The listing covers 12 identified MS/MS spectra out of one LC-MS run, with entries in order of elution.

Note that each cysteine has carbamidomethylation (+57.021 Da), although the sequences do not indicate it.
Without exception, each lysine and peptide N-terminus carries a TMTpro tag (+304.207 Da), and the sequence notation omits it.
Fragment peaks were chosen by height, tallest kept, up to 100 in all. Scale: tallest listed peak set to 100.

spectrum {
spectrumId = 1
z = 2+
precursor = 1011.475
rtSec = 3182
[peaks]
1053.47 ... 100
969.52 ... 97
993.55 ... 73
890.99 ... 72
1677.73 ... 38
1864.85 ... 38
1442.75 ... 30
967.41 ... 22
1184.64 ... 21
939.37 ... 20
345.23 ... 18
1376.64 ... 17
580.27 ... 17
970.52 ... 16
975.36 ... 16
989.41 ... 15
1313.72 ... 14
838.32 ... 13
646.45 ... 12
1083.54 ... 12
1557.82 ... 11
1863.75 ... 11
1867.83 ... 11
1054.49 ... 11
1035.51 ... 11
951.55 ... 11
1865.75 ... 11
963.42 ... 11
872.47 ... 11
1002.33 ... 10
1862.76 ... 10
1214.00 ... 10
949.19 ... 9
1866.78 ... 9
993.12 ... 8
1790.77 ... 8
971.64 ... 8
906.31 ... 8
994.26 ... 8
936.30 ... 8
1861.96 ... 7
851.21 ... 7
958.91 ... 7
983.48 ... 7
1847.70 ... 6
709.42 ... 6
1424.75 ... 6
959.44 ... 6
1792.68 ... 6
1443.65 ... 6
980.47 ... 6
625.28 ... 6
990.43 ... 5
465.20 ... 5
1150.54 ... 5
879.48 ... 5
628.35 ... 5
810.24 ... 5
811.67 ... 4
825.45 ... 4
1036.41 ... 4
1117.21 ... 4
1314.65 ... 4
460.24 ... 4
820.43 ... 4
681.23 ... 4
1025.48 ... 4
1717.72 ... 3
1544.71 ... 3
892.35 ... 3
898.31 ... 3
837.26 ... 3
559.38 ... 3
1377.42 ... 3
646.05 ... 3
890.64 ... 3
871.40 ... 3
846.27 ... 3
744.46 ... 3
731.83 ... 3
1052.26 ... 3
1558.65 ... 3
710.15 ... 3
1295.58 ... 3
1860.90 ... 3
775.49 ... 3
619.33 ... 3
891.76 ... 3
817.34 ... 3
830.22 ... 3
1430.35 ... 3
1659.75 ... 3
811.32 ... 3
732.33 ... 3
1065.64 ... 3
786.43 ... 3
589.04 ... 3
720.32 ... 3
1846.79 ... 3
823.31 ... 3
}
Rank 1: CDEETNPPESVDLGR 99%
Mods: only the fixed ones | Molecular formula: C76[13C]7H133N21[15N]2O33S | Order taken from the database: G14-R15
Marked peaks: 345.23 = y3+ | 460.24 = y4+ | 559.38 = y5+ | 646.45 = y6+ | 775.49 = y7+ | 872.47 = y8+ | 969.52 = y9+ | 1083.54 = y10+ | 1184.64 = y11+ | 1313.72 = y12+ | 1442.75 = y13+ | 1557.82 = y14+ | 465.20 = b1+ | 580.27 = b2+ | 709.42 = b3+ | 838.32 = b4+ | 939.37 = b5+ | 1053.47 = b6+ | 1150.54 = b7+ | 1376.64 = b9+ | 1677.73 = b12+ | 1790.77 = b13+ | 628.35 = y6-H2O+ | 951.55 = y9-H2O+ | 1065.64 = y10-H2O+ | 1295.58 = y12-H2O+ | 1424.75 = y13-H2O+ | 820.43 = b4-H2O+ | 1035.51 = b6-H2O+ | 1544.71 = b11-H2O+ | 1659.75 = b12-H2O+ | 1025.48 = a6+ | 1002.33 = p-H2O++ | 970.52 = y9+ M+1 | 1054.49 = b6+ M+1 | 1314.65 = y12+ M+1 | 1443.65 = y13+ M+1 | 1558.65 = y14+ M+1

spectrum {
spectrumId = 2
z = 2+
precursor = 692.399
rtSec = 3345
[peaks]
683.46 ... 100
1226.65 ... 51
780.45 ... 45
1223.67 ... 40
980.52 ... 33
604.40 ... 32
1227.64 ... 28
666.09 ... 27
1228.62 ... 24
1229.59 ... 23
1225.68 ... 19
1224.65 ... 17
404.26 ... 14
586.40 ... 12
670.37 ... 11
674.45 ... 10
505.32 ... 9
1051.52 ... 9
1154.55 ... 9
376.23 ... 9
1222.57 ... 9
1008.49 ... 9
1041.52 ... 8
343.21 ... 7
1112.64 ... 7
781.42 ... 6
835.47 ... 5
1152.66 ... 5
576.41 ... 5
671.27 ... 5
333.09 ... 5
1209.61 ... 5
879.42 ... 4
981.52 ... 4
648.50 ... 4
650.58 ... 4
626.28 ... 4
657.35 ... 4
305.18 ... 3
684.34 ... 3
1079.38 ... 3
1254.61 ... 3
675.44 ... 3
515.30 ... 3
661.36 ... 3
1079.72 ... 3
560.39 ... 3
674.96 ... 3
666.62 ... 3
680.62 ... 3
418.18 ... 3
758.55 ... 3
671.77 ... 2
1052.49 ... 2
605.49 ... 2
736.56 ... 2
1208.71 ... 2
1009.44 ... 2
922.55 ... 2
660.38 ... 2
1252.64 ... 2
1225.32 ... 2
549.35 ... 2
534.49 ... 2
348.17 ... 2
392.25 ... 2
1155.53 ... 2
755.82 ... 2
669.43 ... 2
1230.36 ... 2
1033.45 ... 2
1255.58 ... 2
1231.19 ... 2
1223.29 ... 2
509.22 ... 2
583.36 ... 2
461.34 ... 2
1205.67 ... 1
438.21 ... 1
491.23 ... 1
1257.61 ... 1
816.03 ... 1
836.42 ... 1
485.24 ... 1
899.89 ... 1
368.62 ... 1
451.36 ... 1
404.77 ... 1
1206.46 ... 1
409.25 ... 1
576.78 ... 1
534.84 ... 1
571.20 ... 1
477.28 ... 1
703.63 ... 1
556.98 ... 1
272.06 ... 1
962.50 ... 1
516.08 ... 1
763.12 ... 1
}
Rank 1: VTVPGPGEAPR 99%
Mods: only the fixed ones | Molecular formula: C55[13C]7H103N15[15N]2O18 | Order taken from the database: P4-G5, P6-E8
Marked peaks: 343.21 = y3+ | 626.28 = y6+ | 780.45 = y8+ | 879.42 = y9+ | 980.52 = y10+ | 404.26 = b1+ | 505.32 = b2+ | 604.40 = b3+ | 758.55 = b5+ | 1041.52 = b8+ | 1112.64 = b9+ | 1209.61 = b10+ | 586.40 = b3-H2O+ | 376.23 = a1+ | 576.41 = a3+ | 605.49 = b3+ M+1 | 781.42 = y8+ M+1 | 981.52 = y10+ M+1

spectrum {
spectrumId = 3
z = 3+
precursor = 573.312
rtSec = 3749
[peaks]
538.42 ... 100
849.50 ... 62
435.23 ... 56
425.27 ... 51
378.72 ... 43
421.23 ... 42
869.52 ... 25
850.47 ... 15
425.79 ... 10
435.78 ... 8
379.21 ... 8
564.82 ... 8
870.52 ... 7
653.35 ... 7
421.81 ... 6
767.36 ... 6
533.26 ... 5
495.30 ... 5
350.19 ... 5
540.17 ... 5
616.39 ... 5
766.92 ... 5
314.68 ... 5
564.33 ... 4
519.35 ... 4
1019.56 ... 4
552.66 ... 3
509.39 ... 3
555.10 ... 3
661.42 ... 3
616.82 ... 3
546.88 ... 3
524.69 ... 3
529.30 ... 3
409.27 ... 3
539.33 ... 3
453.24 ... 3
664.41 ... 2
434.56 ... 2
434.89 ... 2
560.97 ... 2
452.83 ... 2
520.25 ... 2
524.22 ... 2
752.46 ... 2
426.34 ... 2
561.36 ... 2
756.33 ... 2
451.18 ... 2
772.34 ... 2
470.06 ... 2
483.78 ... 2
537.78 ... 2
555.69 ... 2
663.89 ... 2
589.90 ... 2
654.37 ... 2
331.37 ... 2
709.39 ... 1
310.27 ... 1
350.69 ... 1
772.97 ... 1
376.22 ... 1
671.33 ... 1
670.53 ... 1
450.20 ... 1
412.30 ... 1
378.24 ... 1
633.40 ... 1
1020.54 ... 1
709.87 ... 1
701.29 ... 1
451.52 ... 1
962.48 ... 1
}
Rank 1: AHDAGIPVISYDR 99%
Mods: only the fixed ones | Molecular formula: C70[13C]7H121N19[15N]2O23 | Order taken from the database: A1-A4, Y11-R13
Marked peaks: 453.24 = y3+ | 540.17 = y4+ | 653.35 = y5+ | 752.46 = y6+ | 849.50 = y7+ | 425.27 = y7++ | 1019.56 = y9+ | 756.33 = b5+ | 378.72 = b5++ | 869.52 = b6+ | 435.23 = b6++ | 495.30 = b2-H2O+ | 654.37 = y5+ M+1 | 850.47 = y7+ M+1 | 870.52 = b6+ M+1 | 1020.54 = y9+ M+1

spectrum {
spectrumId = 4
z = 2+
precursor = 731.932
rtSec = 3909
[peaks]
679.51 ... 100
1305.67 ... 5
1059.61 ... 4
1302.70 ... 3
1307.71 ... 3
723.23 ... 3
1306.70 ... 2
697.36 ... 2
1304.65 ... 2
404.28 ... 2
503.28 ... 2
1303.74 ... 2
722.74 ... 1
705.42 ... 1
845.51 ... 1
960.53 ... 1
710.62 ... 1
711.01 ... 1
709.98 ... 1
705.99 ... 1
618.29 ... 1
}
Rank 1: VVVNELAGTTR 90%
Mods: only the fixed ones | Molecular formula: C57[13C]7H112N16[15N]2O20 | Order taken from the database: V2-E5, L6-R11
Marked peaks: 1059.61 = y10+ | 404.28 = b1+ | 845.51 = b5+

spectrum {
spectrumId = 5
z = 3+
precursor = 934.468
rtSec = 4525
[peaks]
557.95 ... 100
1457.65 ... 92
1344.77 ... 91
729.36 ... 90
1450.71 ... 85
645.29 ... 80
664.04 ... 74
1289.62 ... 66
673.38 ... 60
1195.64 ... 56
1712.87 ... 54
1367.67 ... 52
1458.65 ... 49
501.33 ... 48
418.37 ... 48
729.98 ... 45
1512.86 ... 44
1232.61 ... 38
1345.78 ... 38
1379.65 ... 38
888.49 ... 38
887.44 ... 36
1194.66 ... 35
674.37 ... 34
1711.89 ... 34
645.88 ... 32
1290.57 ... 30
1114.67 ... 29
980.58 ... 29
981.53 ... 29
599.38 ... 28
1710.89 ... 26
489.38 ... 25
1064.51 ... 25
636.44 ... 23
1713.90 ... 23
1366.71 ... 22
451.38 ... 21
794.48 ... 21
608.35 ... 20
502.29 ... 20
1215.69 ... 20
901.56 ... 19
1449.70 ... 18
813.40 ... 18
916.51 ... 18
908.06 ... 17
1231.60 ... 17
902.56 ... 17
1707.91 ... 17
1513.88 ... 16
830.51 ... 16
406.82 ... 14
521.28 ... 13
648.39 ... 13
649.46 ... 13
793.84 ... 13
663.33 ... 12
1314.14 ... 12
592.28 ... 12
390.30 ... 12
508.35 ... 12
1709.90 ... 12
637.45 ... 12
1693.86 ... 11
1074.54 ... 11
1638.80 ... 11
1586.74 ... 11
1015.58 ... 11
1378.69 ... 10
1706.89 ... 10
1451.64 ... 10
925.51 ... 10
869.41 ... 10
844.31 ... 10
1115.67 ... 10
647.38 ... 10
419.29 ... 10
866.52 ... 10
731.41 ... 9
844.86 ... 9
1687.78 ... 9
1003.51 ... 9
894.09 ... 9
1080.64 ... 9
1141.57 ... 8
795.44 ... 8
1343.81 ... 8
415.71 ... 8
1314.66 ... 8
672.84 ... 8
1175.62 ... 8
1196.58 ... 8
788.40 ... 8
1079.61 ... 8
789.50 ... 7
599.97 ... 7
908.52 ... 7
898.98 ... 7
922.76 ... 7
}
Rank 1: LPESVANVTEPAPGAGAGSEAACWR 99%
Mods: only the fixed ones | Molecular formula: C114[13C]7H190N32[15N]2O40S | Order taken from the database: P2-E3, P11-A12, P13-A15, G16-E20, C23-W24
Marked peaks: 521.28 = y3+ | 592.28 = y4+ | 663.33 = y5+ | 1064.51 = y10+ | 1289.62 = y13+ | 1457.65 = y15+ | 729.36 = y15++ | 1586.74 = y16+ | 793.84 = y16++ | 1687.78 = y17+ | 844.31 = y17++ | 894.09 = y18++ | 1079.61 = y22++ | 418.37 = b1+ | 731.41 = b4+ | 830.51 = b5+ | 415.71 = b5++ | 901.56 = b6+ | 1015.58 = b7+ | 1114.67 = b8+ | 1215.69 = b9+ | 1344.77 = b10+ | 1512.86 = b12+ | 869.41 = b15++ | 1141.57 = b22++ | 1314.14 = b24++ | 1175.62 = y12-NH3+ | 636.44 = y13-H2O++ | 390.30 = a1+ | 645.29 = y13++ or y5-H2O+ | 419.29 = b1+ M+1 | 1115.67 = b8+ M+1 | 1290.57 = y13+ M+1 | 1345.78 = b10+ M+1 | 1458.65 = y15+ M+1 | 1513.88 = b12+ M+1

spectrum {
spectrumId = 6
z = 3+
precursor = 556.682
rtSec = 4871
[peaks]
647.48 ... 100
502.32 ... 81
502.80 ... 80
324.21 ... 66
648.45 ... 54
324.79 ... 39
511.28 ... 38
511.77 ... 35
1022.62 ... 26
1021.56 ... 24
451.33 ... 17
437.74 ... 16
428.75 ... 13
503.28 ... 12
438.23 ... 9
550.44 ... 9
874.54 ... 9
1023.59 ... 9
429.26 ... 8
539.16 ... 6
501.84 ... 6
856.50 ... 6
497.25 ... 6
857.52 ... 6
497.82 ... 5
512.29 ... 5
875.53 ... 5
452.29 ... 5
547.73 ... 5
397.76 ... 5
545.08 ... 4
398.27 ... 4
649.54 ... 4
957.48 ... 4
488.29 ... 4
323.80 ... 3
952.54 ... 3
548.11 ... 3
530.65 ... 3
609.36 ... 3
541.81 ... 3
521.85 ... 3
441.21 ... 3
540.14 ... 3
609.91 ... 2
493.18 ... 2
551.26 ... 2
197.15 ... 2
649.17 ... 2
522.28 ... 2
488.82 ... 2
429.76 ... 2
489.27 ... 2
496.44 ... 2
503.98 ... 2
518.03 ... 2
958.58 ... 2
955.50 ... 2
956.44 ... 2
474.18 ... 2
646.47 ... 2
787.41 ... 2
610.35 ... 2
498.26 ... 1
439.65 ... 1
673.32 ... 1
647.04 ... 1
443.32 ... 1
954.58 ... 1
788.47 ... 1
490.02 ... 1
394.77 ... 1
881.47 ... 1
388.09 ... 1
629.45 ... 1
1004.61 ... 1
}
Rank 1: VVGLNSFPVK 99%
Mods: only the fixed ones | Molecular formula: C66[13C]14H132N14[15N]4O19 | Order taken from the database: V1-N5
Marked peaks: 451.33 = y1+ | 550.44 = y2+ | 647.48 = y3+ | 324.21 = y3++ | 397.76 = y4++ | 441.21 = y5++ | 874.54 = b6+ | 437.74 = b6++ | 1021.56 = b7+ | 511.28 = b7++ | 609.36 = b9++ | 856.50 = b6-H2O+ | 428.75 = b6-H2O++ | 502.32 = b7-H2O++ | 452.29 = y1+ M+1 | 551.26 = y2+ M+1 | 648.45 = y3+ M+1 | 875.53 = b6+ M+1

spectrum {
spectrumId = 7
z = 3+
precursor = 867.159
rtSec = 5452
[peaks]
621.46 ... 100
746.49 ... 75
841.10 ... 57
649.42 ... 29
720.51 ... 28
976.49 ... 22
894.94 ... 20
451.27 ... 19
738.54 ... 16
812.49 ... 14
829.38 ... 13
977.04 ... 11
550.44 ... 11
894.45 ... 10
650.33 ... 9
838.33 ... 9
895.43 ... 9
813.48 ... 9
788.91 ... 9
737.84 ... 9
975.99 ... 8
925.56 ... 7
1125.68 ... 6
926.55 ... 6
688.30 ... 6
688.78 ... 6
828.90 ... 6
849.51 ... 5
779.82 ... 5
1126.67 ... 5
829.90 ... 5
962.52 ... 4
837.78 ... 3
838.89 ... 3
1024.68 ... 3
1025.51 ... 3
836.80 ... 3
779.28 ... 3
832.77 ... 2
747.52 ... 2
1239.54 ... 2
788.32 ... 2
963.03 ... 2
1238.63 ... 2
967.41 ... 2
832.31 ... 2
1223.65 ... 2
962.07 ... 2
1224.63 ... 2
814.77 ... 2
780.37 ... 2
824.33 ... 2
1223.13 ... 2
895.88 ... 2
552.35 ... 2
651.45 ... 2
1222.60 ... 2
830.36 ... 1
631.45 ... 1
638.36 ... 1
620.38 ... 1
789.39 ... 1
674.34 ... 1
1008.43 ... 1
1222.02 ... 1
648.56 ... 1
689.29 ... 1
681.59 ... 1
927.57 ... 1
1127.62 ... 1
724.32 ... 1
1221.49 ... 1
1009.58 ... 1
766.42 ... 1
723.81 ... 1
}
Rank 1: DSFQLITEHVTVLYPTK 99%
Mods: only the fixed ones | Molecular formula: C108[13C]14H193N23[15N]4O34 | Order taken from the database: D1-H9, P15-T16
Marked peaks: 451.27 = y1+ | 649.42 = y3+ | 812.49 = y4+ | 925.56 = y5+ | 1024.68 = y6+ | 1125.68 = y7+ | 688.30 = b9++ | 737.84 = b10++ | 788.91 = b11++ | 838.33 = b12++ | 894.94 = b13++ | 976.49 = b14++ | 828.90 = b12-H2O++ | 650.33 = y3+ M+1 | 813.48 = y4+ M+1 | 1126.67 = y7+ M+1

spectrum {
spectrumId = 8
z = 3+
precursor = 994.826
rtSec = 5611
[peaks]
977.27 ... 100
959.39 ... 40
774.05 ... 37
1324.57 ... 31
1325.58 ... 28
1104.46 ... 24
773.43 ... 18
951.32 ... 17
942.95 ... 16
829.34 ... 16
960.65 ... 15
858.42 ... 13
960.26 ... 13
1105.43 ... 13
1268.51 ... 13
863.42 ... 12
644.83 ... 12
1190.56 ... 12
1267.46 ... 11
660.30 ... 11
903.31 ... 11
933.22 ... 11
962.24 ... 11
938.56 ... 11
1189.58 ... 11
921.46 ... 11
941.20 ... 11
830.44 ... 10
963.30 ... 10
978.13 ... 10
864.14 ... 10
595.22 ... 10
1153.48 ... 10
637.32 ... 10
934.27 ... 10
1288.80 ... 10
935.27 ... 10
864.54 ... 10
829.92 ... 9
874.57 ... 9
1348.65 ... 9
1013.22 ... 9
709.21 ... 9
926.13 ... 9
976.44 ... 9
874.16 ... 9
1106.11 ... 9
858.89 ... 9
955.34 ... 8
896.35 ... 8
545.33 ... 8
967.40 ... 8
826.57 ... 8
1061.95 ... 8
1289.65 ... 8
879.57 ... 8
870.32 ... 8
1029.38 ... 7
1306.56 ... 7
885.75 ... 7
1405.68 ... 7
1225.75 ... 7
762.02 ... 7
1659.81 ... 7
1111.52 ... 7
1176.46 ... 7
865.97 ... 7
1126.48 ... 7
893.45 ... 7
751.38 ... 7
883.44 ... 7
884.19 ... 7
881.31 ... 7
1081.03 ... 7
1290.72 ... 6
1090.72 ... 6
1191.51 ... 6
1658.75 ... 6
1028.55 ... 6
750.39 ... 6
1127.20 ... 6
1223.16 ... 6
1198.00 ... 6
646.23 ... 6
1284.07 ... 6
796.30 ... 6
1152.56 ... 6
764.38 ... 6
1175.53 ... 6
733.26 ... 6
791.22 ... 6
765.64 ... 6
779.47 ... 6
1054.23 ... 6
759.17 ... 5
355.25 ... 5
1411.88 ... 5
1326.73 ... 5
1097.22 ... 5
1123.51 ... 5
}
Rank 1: LGFQPDQVVQEIGYDDDVDQELR 90%
Mods: only the fixed ones | Molecular formula: C124[13C]7H201N31[15N]2O46 | Order taken from the database: L1-Q4, P5-V8, Q10-E11, D15-V18, Q20-R23
Marked peaks: 545.33 = y4+ | 660.30 = y5+ | 1104.46 = y9+ | 1267.46 = y10+ | 1324.57 = y11+ | 750.39 = b4+ | 1189.58 = b8+ | 1288.80 = b9+ | 644.83 = b9++ | 773.43 = b11++ | 1658.75 = b12+ | 829.92 = b12++ | 858.42 = b13++ | 764.38 = b11-H2O++ | 1105.43 = y9+ M+1 | 1289.65 = b9+ M+1 | 1325.58 = y11+ M+1 | 1659.81 = b12+ M+1

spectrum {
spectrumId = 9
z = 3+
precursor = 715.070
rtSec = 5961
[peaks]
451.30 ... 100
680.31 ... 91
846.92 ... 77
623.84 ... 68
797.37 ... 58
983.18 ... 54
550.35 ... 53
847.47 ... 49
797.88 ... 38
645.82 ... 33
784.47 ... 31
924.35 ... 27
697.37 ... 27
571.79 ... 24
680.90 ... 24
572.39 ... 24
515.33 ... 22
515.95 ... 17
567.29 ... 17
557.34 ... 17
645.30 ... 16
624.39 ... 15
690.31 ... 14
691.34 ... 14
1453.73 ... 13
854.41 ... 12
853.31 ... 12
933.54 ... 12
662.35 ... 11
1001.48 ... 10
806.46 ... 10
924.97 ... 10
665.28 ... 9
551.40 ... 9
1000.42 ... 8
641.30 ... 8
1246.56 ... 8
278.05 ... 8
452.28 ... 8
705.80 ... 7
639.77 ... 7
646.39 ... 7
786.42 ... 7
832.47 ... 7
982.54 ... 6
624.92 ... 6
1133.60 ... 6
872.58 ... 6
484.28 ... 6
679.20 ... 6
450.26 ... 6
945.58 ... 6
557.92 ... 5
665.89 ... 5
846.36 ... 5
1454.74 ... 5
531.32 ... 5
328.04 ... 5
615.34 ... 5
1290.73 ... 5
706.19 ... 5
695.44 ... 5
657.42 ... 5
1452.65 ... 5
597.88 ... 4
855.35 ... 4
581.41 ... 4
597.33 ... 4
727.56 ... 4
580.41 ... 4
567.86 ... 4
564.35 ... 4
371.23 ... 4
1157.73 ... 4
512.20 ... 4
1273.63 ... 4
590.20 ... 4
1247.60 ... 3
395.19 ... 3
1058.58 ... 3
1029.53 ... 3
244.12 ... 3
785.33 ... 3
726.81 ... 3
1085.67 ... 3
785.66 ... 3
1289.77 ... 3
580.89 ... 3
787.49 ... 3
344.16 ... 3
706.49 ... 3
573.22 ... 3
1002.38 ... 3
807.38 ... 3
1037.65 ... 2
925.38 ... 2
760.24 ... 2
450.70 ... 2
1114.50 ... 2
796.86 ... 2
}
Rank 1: ALAMDPDDLIAYVK 90%
Mods: only the fixed ones | Molecular formula: C85[13C]14H161N17[15N]4O28S | Order taken from the database: A1-M4, P6-D8, A11-Y12
Marked peaks: 451.30 = y1+ | 550.35 = y2+ | 784.47 = y4+ | 1452.65 = y10+ | 806.46 = b5+ | 1133.60 = b8+ | 567.29 = b8++ | 1246.56 = b9+ | 623.84 = b9++ | 680.31 = b10++ | 797.37 = b12++ | 846.92 = b13++ | 695.44 = y3-H2O+ | 1000.42 = b7-H2O+ | 452.28 = y1+ M+1 | 551.40 = y2+ M+1 | 785.33 = y4+ M+1 | 807.38 = b5+ M+1 | 1247.60 = b9+ M+1

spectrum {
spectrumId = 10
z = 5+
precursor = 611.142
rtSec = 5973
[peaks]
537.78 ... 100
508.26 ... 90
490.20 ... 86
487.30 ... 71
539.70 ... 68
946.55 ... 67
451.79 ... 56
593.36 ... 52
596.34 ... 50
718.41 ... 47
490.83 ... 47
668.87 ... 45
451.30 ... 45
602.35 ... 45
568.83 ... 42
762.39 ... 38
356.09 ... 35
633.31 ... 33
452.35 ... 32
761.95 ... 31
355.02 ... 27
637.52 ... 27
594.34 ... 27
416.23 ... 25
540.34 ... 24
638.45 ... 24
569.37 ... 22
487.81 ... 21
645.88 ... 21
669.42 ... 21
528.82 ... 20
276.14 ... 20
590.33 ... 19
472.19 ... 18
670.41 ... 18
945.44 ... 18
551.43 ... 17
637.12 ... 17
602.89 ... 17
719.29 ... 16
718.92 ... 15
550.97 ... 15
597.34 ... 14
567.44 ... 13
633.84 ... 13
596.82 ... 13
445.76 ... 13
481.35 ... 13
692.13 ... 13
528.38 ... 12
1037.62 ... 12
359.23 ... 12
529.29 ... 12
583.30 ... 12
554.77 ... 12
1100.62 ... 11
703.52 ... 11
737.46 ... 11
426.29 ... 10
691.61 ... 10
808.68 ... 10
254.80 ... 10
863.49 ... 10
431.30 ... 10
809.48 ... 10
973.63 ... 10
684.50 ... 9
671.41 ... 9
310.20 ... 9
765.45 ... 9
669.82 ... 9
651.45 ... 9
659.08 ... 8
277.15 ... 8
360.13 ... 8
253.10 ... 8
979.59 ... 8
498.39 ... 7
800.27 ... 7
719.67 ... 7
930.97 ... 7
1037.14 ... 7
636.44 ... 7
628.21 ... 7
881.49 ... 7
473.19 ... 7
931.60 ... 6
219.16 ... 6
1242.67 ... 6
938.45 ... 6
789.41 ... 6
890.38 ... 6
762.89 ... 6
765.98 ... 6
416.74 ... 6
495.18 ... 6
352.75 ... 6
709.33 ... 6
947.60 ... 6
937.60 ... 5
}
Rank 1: VDALQAAYEAVSPAAVLVPSSAEGK 99%
Mods: only the fixed ones | Molecular formula: C124[13C]14H225N29[15N]4O43 | Order taken from the database: V1-A3, Q5-A7, Y8-S12, P13-A15, L17-V18, P19-A22
Marked peaks: 451.30 = y1+ | 508.26 = y2+ | 254.80 = y2++ | 637.52 = y3+ | 979.59 = y7+ | 596.34 = y9++ | 765.45 = y13++ | 590.33 = b3+ | 703.52 = b4+ | 973.63 = b7+ | 762.39 = b12++ | 881.49 = b15++ | 930.97 = b16++ | 1037.14 = b18++

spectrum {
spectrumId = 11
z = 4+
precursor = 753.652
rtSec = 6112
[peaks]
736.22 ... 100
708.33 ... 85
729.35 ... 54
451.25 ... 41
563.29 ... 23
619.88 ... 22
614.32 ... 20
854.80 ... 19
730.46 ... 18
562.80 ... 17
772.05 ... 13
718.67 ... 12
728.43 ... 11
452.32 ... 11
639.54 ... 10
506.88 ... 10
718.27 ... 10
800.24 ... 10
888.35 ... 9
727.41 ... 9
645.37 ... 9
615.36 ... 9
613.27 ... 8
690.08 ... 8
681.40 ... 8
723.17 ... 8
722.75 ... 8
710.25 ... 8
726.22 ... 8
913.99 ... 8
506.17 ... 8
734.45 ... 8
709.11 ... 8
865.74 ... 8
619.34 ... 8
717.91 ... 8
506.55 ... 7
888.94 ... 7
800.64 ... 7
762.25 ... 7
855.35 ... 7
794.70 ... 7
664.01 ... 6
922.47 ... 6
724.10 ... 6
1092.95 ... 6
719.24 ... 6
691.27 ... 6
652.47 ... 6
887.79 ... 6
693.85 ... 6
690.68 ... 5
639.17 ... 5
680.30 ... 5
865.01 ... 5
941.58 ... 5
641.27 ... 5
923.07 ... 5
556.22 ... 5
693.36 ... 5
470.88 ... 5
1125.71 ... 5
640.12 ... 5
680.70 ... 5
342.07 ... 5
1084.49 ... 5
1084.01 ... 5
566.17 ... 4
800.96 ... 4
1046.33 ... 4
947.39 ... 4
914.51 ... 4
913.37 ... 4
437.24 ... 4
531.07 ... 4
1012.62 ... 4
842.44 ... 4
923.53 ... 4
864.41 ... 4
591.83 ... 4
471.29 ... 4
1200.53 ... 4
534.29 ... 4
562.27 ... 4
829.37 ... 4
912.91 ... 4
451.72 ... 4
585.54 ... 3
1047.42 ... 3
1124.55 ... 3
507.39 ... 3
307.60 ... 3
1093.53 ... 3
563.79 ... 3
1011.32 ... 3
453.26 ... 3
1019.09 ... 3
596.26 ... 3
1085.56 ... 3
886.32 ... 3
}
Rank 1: LNIPVVAILDTNCDPDEVDYK 90%
Mods: only the fixed ones | Molecular formula: C121[13C]14H217N27[15N]4O43S | Order taken from the database: L1-I3, P4-I8, D10-T11, C13-V18
Marked peaks: 451.25 = y1+ | 614.32 = y2+ | 729.35 = y3+ | 722.75 = y9++ | 888.35 = y12++ | 645.37 = b3+ | 1124.55 = b8+ | 562.80 = b8++ | 727.41 = b11++ | 718.67 = b11-H2O++ | 615.36 = y2+ M+1 | 730.46 = y3+ M+1

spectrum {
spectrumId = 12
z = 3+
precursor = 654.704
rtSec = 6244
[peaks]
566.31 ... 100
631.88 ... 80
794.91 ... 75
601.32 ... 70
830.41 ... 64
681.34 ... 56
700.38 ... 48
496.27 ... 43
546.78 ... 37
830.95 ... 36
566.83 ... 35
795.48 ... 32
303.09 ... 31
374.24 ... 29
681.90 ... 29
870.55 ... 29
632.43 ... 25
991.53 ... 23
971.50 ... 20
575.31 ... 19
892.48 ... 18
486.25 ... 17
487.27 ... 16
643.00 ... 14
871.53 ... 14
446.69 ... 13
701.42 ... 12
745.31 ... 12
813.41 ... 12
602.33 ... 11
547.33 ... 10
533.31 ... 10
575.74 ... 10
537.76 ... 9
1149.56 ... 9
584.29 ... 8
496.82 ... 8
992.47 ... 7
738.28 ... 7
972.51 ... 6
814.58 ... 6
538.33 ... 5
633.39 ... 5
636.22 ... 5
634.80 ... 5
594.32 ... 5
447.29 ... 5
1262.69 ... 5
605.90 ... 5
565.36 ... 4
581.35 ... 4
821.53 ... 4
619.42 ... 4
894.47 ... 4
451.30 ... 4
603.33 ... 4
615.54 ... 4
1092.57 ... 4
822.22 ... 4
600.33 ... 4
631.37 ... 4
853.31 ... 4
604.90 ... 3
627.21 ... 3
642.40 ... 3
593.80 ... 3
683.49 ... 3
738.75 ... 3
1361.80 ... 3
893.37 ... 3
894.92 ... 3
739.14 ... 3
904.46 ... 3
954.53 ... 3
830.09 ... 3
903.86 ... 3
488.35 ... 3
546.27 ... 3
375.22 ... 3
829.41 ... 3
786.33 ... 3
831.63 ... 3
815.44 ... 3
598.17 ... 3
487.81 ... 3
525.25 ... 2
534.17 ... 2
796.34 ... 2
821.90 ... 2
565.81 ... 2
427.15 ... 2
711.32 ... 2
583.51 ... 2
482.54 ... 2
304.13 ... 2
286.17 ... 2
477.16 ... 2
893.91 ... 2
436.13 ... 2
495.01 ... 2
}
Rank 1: DLPDFVTGLVNIAQR 99%
Mods: only the fixed ones | Molecular formula: C82[13C]7H145N21[15N]2O26 | Order taken from the database: D1-L2, P3-D4
Marked peaks: 303.09 = y2+ | 374.24 = y3+ | 487.27 = y4+ | 601.32 = y5+ | 700.38 = y6+ | 813.41 = y7+ | 870.55 = y8+ | 971.50 = y9+ | 486.25 = y9++ | 533.31 = b2+ | 745.31 = b4+ | 892.48 = b5+ | 446.69 = b5++ | 991.53 = b6+ | 496.27 = b6++ | 1092.57 = b7+ | 546.78 = b7++ | 1149.56 = b8+ | 575.31 = b8++ | 1262.69 = b9+ | 631.88 = b9++ | 1361.80 = b10+ | 681.34 = b10++ | 794.91 = b12++ | 830.41 = b13++ | 894.47 = b14++ | 286.17 = y2-NH3+ | 584.29 = y5-NH3+ | 537.76 = b7-H2O++ | 566.31 = b8-H2O++ | 375.22 = y3+ M+1 | 534.17 = b2+ M+1 | 701.42 = y6+ M+1 | 814.58 = y7+ M+1 | 871.53 = y8+ M+1 | 893.37 = b5+ M+1 | 972.51 = y9+ M+1 | 992.47 = b6+ M+1

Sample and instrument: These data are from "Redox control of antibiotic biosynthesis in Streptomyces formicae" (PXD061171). Organism of origin: Streptomyces formicae. Enzyme: trypsin. Spectra from Orbitrap Eclipse, fragmentation method CID. Fragments were measured at unit resolution, so match them within 0.5 m/z.